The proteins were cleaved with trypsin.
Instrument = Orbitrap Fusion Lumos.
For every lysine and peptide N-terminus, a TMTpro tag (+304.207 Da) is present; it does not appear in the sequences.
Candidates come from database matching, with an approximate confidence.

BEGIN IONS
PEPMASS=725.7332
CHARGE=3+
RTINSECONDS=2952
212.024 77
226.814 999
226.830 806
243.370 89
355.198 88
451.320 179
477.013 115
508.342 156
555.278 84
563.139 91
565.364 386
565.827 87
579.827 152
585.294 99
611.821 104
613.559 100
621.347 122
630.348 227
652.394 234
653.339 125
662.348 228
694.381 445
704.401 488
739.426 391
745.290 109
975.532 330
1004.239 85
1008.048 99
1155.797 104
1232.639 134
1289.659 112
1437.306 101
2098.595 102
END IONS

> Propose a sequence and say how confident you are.
RSPM[+15.9949]TESLTLSSGGK (confidence 0.99)

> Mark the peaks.
y1 at 451.32, y2 at 508.34, y3 at 565.36, y4 at 652.39, y5 at 739.43, b7^2 at 555.28, b8^2 at 611.82, b9^2 at 662.35, b9-H2O^2 at 653.34, p-CH4SO^3 at 704.40

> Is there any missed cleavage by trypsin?
1 (after R1).

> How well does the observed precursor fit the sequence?
The theoretical m/z is 725.7360, which gives an error of -3.9 ppm.